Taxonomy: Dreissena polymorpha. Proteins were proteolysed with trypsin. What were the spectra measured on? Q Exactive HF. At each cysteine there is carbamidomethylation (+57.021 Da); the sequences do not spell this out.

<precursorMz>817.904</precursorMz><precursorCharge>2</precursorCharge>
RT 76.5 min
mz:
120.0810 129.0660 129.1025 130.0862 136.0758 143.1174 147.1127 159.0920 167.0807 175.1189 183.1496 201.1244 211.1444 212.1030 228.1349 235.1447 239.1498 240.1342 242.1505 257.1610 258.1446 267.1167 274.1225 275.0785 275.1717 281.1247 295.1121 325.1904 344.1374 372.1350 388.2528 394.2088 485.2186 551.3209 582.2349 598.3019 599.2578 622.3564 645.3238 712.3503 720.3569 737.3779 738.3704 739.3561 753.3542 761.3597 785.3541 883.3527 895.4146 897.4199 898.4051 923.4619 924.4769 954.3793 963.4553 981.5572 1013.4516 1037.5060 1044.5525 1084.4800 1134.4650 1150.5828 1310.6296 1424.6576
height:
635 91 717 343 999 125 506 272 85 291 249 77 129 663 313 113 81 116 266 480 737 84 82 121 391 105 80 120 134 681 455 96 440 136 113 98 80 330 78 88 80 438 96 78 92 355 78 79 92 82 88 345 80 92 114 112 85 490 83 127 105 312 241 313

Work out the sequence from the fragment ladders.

The precursor m/z of 817.904 at charge 2+ translates to a neutral mass of 1633.793 Da.

The y-ion series, read from the C-terminus, with a start of 19.018 (water plus a proton):
y1 147.1127: +128.0949 = K
y2 275.1717: +128.0590 = Q
y3 388.2528: +113.0811 = L/I
y4 551.3209: +163.0681 = Y
y5 622.3564: +71.0355 = A
y6 737.3779: +115.0215 = D
y7 923.4619: +186.0840 = W
y8 1037.5060: +114.0441 = N
y9 1150.5828: +113.0768 = L/I
y10 1310.6296: +160.0468 = C(+57.02)
y11 1424.6576: +114.0280 = N
Subtracting the last y ion from MH+: 210.14 = possibly L/I + P

b ladder from the N-terminus, baseline proton = 1.007:
b2 211.1444: +210.1371 = possibly L/I + P
b3 325.1904: +114.0460 = N
b4 485.2186: +160.0282 = C(+57.02)
b5 598.3019: +113.0833 = L/I
b6 712.3503: +114.0484 = N
b8 1013.4516: +301.1013 = possibly D + W
b9 1084.4800: +71.0284 = A

The steps fix {210.1371}NCLNWDAYLQK, where a mass stands for residues that they leave open. L is written for L/I.

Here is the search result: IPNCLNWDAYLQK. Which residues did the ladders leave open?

210.1371 = IP (calculated 210.137)
Its calculated mass is 1633.792 Da, and the precursor gives 1633.793.

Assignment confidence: high, 99%
Marked peaks: y1 +K 147.11, y2 +Q 275.17, y3 +L 388.25, y4 +Y 551.32, y5 +A 622.36, y6 +D 737.38, y7 +W 923.46, y8 +N 1037.51, y9 +L 1150.58, y10 +C 1310.63, y11 +N 1424.66, y12 2+ +P 761.36, b2 +IP 211.14, b3 +N 325.19, b4 +C 485.22, b5 +L 598.30, b6 +N 712.35, b8 +WD 1013.45, b9 +A 1084.48, y1-H2O 129.10, y1-NH3 130.09, y2-H2O 257.16, y2-NH3 258.14, y6-NH3 720.36, a2 183.15, internal PN 212.10, internal LN 228.13, internal LQ 242.15, internal CL 274.12, internal NC 275.08, internal PNC 372.14, internal PNCLN 599.26, immonium Y 136.08, immonium W 159.09